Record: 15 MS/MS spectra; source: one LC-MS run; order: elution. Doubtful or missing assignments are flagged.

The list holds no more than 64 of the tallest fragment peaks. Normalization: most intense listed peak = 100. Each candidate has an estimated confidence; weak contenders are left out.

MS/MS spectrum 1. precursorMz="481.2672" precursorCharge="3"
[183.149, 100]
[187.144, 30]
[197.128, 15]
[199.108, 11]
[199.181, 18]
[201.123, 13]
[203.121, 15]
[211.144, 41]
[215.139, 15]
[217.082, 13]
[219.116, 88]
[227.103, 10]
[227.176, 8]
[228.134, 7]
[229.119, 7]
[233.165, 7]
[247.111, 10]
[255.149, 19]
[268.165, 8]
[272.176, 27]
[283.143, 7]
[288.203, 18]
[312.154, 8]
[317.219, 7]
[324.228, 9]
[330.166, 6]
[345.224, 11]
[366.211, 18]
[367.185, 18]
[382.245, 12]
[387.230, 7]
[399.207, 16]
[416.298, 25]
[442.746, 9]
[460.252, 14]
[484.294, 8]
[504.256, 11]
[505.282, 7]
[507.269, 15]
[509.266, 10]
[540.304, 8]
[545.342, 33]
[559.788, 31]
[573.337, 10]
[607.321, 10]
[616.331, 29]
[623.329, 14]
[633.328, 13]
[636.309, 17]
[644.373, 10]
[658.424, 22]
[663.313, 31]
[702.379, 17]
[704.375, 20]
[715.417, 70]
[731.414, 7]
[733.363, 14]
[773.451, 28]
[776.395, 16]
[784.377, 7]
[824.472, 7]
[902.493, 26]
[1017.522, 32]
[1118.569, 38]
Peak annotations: 288.20 is y2 +IR; 416.30 is y3 +K; 545.34 is y4 +E; 658.42 is y5 +L; 773.45 is y6 +D; 387.23 is y6(2+); 902.49 is y7 +E; 1017.52 is y8 +D; 509.27 is y8(2+); 1118.57 is y9 +T; 559.79 is y9(2+); 616.33 is y10(2+) +L; 211.14 is b2 +PI; 324.23 is b3 +L; 540.30 is b5 +TD; 784.38 is b7 +ED; 442.75 is y7-18(2+); 607.32 is y10-18(2+); 183.15 is a2; 187.14 is internal LT-28; 197.13 is internal LT-18; 199.18 is internal IL-28; 201.12 is internal DL-28; 215.14 is internal LT; 217.08 is internal TD; 227.18 is internal IL; 229.12 is internal DL; 312.15 is internal LTD-18; 330.17 is internal LTD
Call: PILTDEDLEKIR
P(correct): 99%
Calculated monoisotopic mass: 1440.7824 Da
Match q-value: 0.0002

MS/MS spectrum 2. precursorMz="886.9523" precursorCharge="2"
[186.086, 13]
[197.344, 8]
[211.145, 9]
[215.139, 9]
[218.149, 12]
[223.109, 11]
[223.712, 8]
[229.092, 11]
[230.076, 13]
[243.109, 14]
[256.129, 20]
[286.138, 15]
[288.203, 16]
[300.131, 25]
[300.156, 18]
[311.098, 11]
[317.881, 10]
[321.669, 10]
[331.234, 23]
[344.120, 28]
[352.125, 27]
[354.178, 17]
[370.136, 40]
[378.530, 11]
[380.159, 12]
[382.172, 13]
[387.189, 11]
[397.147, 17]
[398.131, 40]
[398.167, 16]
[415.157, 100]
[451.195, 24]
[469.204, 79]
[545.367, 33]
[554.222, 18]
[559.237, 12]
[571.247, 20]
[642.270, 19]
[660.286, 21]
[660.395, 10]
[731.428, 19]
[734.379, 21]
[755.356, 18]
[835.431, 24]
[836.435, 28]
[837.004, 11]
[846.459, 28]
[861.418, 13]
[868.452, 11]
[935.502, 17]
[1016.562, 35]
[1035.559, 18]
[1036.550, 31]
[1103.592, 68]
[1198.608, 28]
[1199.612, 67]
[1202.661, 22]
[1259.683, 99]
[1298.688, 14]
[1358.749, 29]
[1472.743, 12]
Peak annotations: 218.15 is y2 +AK; 331.23 is y3 +L; 545.37 is y5 +TI; 660.40 is y6 +D; 731.43 is y7 +A; 846.46 is y8 +D; 1016.56 is y10 +GL; 1103.59 is y11 +S; 1202.66 is y12 +V; 1259.68 is y13 +G; 1358.75 is y14 +V; 230.08 is b3 +DGG; 344.12 is b4 +N; 415.16 is b5 +A; 571.25 is b7 +VG; 397.15 is b5-18; 398.13 is b5-17; 554.22 is b7-17; 186.09 is internal NA; 215.14 is internal TI; 229.09 is internal GGN; 243.11 is internal GNA; 286.14 is internal GLD; 300.13 is internal GGNA; 300.16 is internal LDA
Call: DGGNAVGVSGLDADTILAK
P(correct): 99%
Calculated monoisotopic mass: 1771.8952 Da
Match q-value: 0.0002

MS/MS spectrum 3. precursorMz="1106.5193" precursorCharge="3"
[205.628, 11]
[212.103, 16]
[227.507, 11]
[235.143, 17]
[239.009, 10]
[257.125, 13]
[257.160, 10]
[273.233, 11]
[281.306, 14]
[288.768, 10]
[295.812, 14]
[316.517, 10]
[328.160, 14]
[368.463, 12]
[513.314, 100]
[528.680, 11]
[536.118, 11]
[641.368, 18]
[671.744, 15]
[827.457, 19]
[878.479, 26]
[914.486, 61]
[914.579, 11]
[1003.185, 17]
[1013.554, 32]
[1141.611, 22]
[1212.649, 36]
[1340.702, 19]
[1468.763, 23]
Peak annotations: 513.31 is y5; 257.16 is y5(2+); 641.37 is y6 +Q; 827.46 is y7 +W; 914.49 is y8 +S; 1013.55 is y9 +V; 1141.61 is y10 +Q; 1212.65 is y11 +A; 1340.70 is y12 +Q; 1468.76 is y14 +GA; 235.14 is a2; 212.10 is internal PN; 257.13 is internal QQ; 328.16 is internal NNV
Call: YVDPNWGESTNNVDQQGAQAQVSWQPGALR isolated at M+2
P(correct): 80%
Other possibilities: none of these (20%)

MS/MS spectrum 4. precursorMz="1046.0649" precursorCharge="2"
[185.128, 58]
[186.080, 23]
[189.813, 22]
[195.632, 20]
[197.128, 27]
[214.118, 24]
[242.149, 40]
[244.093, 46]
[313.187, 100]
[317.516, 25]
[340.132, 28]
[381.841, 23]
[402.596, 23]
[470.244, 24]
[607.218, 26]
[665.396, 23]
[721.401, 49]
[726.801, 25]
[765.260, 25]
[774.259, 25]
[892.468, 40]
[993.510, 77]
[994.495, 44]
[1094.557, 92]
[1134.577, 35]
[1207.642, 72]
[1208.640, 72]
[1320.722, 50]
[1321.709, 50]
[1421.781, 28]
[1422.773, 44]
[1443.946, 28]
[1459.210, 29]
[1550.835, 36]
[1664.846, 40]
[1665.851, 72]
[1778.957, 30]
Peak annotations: 721.40 is y6; 892.47 is y8 +GN; 993.51 is y9 +T; 1094.56 is y10 +T; 1207.64 is y11 +L; 1320.72 is y12 +L; 1421.78 is y13 +T; 1550.84 is y14 +E; 1664.85 is y15 +N; 185.13 is b2 +AI; 313.19 is b3 +Q; 214.12 is internal NV; 242.15 is internal IQ; 244.09 is internal NE; 1208.64 is y11 iso1; 1422.77 is y13 iso1; 1665.85 is y15 iso1
Call: AIQINETLLTTGNGYLNVR isolated at M+1
P(correct): 95%
Calculated monoisotopic mass: 2089.1168 Da
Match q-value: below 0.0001

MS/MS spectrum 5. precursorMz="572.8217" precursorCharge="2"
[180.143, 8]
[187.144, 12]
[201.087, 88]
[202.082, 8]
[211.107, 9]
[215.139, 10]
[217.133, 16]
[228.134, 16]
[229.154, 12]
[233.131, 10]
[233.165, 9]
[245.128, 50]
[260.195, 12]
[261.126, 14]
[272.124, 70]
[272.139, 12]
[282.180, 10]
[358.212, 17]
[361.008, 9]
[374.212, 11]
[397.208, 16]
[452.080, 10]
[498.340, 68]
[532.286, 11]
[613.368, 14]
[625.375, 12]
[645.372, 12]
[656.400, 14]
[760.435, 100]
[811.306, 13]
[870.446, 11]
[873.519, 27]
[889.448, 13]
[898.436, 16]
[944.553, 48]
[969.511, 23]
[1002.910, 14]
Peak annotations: 229.15 is y2 +PL; 498.34 is y4 +LR; 613.37 is y5 +D; 760.44 is y6 +F; 873.52 is y7 +I; 944.55 is y8 +A; 201.09 is b2 +AE; 272.12 is b3 +A; 532.29 is internal FDLR
Call: AEAIFDLRPL
P(correct): 99%
Calculated monoisotopic mass: 1143.6288 Da
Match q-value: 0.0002

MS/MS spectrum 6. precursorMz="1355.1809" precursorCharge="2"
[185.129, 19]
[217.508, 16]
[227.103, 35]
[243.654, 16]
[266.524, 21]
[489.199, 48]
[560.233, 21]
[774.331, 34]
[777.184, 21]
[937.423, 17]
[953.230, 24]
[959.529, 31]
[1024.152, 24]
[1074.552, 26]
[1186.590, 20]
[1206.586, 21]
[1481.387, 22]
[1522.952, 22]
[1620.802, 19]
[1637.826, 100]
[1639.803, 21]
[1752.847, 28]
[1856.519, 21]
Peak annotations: 959.53 is y9; 1074.55 is y10 +D; 1637.83 is y15; 1752.85 is y16 +D; 185.13 is b2 +AI; 1620.80 is y15-17; 489.20 is internal PEFD; 560.23 is internal PEFDA
Call: AILPEFDAVDPVETHDASTNALINR isolated at M+1
P(correct): 60%
Other possibilities: none of these (40%)

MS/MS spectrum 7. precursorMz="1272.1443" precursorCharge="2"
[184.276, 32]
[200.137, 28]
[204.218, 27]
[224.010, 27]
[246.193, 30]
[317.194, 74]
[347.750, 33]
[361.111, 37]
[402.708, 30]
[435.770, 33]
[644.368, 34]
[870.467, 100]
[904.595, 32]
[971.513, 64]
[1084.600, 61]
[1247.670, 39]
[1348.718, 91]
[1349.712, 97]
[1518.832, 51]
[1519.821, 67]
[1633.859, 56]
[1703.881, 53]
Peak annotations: 317.19 is y3 +AAR; 644.37 is y6 +VLD; 870.47 is y8 +PE; 971.51 is y9 +T; 1084.60 is y10 +I; 1247.67 is y11 +Y; 1348.72 is y12 +T; 1518.83 is y14 +GI; 1703.88 is y16 +AN; 1349.71 is y12 iso1
Call: GALYAYAEANGITYITPEVLDAAR isolated at M+1
P(correct): 80%
Other possibilities: GALYAYAEAN[Deamidated]GITYITPEVLDAAR (5%)

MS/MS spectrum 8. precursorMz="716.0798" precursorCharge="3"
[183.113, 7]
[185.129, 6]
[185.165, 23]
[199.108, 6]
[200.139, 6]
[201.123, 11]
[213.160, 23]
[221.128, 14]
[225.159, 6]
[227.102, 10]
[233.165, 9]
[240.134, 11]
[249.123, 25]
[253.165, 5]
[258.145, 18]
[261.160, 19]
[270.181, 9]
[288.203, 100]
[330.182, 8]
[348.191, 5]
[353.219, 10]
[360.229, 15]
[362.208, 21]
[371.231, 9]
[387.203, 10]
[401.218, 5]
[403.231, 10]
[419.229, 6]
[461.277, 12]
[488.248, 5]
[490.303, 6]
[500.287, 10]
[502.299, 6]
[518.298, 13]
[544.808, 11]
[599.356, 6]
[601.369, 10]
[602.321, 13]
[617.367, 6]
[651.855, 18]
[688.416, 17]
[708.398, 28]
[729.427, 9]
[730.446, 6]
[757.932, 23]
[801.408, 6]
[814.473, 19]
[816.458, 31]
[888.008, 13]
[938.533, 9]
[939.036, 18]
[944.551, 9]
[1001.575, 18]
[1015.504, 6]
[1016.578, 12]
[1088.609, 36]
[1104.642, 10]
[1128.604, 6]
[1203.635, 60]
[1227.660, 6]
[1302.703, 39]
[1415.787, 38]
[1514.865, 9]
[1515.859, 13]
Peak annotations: 288.20 is y2 +LR; 403.23 is y3 +D; 502.30 is y4 +V; 601.37 is y5 +V; 729.43 is y6 +Q; 816.46 is y7 +S; 944.55 is y8 +K; 1001.58 is y9 +G; 1088.61 is y10 +S; 544.81 is y10(2+); 1203.64 is y11 +D; 602.32 is y11(2+); 1302.70 is y12 +V; 651.86 is y12(2+); 1415.79 is y13 +L; 708.40 is y13(2+); 1514.87 is y14 +V; 757.93 is y14(2+); 814.47 is y15(2+) +L; 888.01 is y16(2+) +F; 938.53 is y17(2+) +T; 1016.58 is y19(2+) +GV; 270.18 is b3 +IGV; 371.23 is b4 +T; 518.30 is b5 +F; 730.45 is b7 +LV; 353.22 is b4-18; 500.29 is b5-18; 490.30 is a5; 183.11 is internal VT-18; 185.17 is internal LV-28; 201.12 is internal VT; 213.16 is internal LV; 221.13 is internal TF-28; 233.17 is internal FL-28; 240.13 is internal GVT-18; 249.12 is internal TF; 258.15 is internal GVT; 261.16 is internal FL; 330.18 is internal VTF-18; 348.19 is internal VTF; 360.23 is internal FLV; 362.21 is internal TFL; 401.22 is internal GKSQ; 461.28 is internal VTFL; 939.04 is y17(2+) iso1; 1515.86 is y14 iso1
Call: IGVTFLVLVDSGKSQVVDLR isolated at M+1
P(correct): 99%
Calculated monoisotopic mass: 2144.2205 Da
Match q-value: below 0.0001

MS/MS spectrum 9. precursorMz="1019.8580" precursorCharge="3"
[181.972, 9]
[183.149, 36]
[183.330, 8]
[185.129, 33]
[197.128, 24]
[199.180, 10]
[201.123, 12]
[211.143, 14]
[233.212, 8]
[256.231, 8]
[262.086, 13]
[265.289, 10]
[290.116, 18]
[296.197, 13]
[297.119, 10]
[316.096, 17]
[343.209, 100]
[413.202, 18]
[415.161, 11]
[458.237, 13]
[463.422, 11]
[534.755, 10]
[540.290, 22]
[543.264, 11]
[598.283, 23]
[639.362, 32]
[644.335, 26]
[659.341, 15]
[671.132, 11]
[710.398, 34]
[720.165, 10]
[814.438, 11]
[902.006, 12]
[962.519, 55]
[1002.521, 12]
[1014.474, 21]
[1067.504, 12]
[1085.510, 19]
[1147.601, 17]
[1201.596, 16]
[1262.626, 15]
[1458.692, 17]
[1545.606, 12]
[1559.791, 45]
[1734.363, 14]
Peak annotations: 962.52 is y8; 1147.60 is y10 +GQ; 1262.63 is y11 +D; 1559.79 is y14 +PSL; 185.13 is b2 +AL; 1014.47 is b10; 1085.51 is b11 +A; 1067.50 is b11-18; 413.20 is internal PSLD; 598.28 is internal PSLDGQ
Call: ALEAEDGTQVAVLTVPSLDGQPIEEFSIK isolated at M+1
P(correct): 90%
Calculated monoisotopic mass: 3055.5601 Da
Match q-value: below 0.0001

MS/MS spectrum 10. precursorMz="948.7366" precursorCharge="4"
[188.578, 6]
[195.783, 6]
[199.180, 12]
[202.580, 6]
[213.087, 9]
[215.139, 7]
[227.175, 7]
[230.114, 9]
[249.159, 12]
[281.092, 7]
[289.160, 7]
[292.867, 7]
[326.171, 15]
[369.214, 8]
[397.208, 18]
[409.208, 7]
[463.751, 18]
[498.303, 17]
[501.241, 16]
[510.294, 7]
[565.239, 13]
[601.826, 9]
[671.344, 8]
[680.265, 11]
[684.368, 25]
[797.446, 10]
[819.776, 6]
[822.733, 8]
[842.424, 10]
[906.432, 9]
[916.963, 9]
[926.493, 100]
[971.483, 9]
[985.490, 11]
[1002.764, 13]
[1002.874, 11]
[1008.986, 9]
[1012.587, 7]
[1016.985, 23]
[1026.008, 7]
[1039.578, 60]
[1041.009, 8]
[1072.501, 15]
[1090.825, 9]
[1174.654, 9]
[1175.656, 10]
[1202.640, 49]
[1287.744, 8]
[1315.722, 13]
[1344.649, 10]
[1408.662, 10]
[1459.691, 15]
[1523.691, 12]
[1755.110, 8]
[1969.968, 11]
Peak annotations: 289.16 is y2 +NR; 565.24 is y4 +M[Oxidation]E; 680.27 is y5 +D; 906.43 is y7 +II; 1408.66 is y11; 1523.69 is y12 +D; 1016.99 is y17(2+); 498.30 is b4; 684.37 is b6 +GE; 797.45 is b7 +I; 926.49 is b8 +E; 463.75 is b8(2+); 1039.58 is b9 +I; 1202.64 is b10 +Y; 601.83 is b10(2+); 1315.72 is b11 +I; 501.24 is y4-64; 971.48 is y8-64; 1344.65 is y11-64; 1459.69 is y12-64; 1072.50 is y18-17(2+); 199.18 is internal LI-28; 213.09 is internal PD; 215.14 is internal LT; 227.18 is internal LI; 230.11 is internal TQ; 326.17 is internal PDI; 397.21 is internal PDIA; 510.29 is internal PDIAI
Call: RLIDGEIEIYILTTQPDIAIDMNKEIIDM[Oxidation]ENR isolated at M+1
P(correct): 90%
Calculated monoisotopic mass: 3789.9169 Da
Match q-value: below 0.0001

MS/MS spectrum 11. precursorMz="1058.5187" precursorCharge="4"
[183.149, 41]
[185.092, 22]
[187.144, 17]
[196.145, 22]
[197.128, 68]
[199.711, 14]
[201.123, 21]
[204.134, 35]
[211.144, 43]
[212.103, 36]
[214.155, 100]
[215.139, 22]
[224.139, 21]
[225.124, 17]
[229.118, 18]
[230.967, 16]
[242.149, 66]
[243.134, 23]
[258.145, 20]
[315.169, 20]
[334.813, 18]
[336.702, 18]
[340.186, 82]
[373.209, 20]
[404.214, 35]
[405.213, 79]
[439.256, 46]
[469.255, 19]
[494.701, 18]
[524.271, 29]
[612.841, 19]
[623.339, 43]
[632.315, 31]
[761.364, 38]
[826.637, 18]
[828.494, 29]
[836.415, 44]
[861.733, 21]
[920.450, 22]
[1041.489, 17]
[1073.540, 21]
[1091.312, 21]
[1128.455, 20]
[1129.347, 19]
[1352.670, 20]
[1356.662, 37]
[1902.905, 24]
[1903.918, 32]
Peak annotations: 373.21 is y4; 201.12 is b2 +SI; 258.15 is b3 +G; 1356.66 is b13; 1903.92 is b18
Call: SIGVAEMDGHFVISFLEAPNPAANASM[Oxidation]EEWTLALKNPVSA isolated at M+1
P(correct): 40%
Other possibilities: SIGVAEMDGHFVISFLEAPNPAANASMEEW[Oxidation]TLALKNPVSA isolated at M+1 (10%); none of these (50%)

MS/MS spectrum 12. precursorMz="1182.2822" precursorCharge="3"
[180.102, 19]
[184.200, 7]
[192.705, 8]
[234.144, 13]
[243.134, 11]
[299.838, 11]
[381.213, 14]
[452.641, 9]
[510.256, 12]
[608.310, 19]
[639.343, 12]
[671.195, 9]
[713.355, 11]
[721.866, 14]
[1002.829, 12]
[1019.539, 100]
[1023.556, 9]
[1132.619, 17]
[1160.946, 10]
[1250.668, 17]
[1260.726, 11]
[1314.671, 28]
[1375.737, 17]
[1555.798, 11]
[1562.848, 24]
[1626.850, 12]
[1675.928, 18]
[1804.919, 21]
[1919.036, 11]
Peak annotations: 234.14 is y2 +SK; 381.21 is y3 +F; 510.26 is y4 +E; 1019.54 is y9; 1132.62 is y10 +L; 1260.73 is y11 +K; 1375.74 is y12 +D; 1804.92 is y15 +NEW; 608.31 is b10(2+); 1314.67 is b11 +V; 721.87 is b12(2+) +Q; 1555.80 is b13 +L; 1626.85 is b14 +A; 1250.67 is b11-64; 713.36 is b12-17(2+); 1562.85 is b14-64; 1675.93 is b15-64; 243.13 is internal LE
Call: LM[Oxidation]LEAERVEQVQLAINEWDKLPGILEEFSK isolated at M+1
P(correct): 70%
Other possibilities: LM[Oxidation]LEAERVEQVQLAIN[Deamidated]EWDKLPGILEEFSK (20%)

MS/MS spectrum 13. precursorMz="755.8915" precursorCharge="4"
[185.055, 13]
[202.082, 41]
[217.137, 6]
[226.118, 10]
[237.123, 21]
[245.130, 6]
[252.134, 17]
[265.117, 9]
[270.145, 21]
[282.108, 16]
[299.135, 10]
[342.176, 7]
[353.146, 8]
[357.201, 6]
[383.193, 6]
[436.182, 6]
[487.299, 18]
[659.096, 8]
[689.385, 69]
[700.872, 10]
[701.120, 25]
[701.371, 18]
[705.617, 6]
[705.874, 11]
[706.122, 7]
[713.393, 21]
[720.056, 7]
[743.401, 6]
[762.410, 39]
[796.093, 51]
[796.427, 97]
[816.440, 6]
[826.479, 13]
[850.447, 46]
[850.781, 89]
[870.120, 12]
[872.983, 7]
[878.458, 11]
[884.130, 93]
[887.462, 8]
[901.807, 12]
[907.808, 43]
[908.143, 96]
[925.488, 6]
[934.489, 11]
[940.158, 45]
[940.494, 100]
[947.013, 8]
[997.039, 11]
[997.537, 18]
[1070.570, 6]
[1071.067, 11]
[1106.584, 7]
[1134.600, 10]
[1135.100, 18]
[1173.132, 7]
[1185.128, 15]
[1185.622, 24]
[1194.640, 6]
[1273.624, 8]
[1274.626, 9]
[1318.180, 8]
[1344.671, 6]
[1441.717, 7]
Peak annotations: 487.30 is y4; 713.39 is y6 +PE; 357.20 is y6(2+); 826.48 is y7 +L; 689.39 is y11(2+); 743.40 is y18(3+); 762.41 is y19(3+) +G; 796.09 is y20(3+) +T; 850.45 is y21(3+) +Y; 884.13 is y22(3+) +T; 907.81 is y23(3+) +A; 940.16 is y24(3+) +P; 202.08 is b2 +SN; 299.14 is b3 +P; 816.44 is y13-17(2+); 872.98 is y14-17(2+); 997.04 is y16-17(2+); 1070.57 is y17-17(2+); 1134.60 is y19-17(2+); 1185.13 is y20-17(2+); 185.06 is b2-17; 282.11 is b3-17; 353.15 is b4-17; 237.12 is internal TY-28; 252.13 is internal PAT-18; 265.12 is internal TY; 270.15 is internal PAT; 796.43 is y20(3+) iso1; 850.78 is y21(3+) iso1; 908.14 is y23(3+) iso1; 940.49 is y24(3+) iso1; 997.54 is y16-17(2+) iso1; 1071.07 is y17-17(2+) iso1; 1135.10 is y19-17(2+) iso1; 1185.62 is y20-17(2+) iso1
Call: SNPATYTGAFTFIRDFFTRLPEAQIR isolated at M+1
P(correct): 90%
Calculated monoisotopic mass: 3018.5352 Da
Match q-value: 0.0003

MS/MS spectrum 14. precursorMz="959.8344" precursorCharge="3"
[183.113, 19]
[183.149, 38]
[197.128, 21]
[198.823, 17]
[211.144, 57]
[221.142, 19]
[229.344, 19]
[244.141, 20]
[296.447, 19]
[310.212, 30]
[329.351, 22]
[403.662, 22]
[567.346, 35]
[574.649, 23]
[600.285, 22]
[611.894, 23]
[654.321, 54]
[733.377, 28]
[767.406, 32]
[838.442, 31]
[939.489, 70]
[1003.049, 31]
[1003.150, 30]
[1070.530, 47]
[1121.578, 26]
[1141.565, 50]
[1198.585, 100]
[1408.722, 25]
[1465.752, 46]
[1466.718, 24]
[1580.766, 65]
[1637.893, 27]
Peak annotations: 654.32 is y6; 767.41 is y7 +L; 838.44 is y8 +A; 939.49 is y9 +T; 1070.53 is y10 +M; 1141.57 is y11 +A; 1198.59 is y12 +G; 1408.72 is y14 +PL; 1465.75 is y15 +G; 733.38 is y15(2+); 1580.77 is y16 +N[Deamidated]; 244.14 is y2-18; 600.29 is b7-18; 183.15 is internal PL-28; 211.14 is internal PL; 310.21 is internal PLV; 567.35 is internal PLVSGL
Call: ASGMTVAPLVSGLIN[Deamidated]GPLGAMTALSTGFSR
P(correct): 90%
Calculated monoisotopic mass: 2876.4776 Da

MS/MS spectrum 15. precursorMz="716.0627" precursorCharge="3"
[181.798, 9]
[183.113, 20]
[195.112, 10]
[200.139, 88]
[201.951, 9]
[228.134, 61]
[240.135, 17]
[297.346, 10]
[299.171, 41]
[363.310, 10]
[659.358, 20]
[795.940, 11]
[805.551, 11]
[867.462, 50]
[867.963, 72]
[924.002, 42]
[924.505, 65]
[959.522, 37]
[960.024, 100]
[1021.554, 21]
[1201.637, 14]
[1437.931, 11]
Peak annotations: 659.36 is y5; 867.46 is y15(2+); 924.00 is y16(2+) +I; 959.52 is y17(2+) +A; 228.13 is b2 +NL; 299.17 is b3 +A; 200.14 is a2; 867.96 is y15(2+) iso1; 924.51 is y16(2+) iso1; 960.02 is y17(2+) iso1
Call: NLAIGSLIEALLYDAQRER isolated at M+1
P(correct): 60%
Other possibilities: none of these (40%)

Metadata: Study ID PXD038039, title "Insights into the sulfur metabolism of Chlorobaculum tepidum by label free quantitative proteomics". This sample is of Chlorobaculum tepidum TLS origin. Experimental condition: material: whole cell lysate; time: 40 hours post incubation. The digest was prepared with trypsin. Fragmentation: HCD.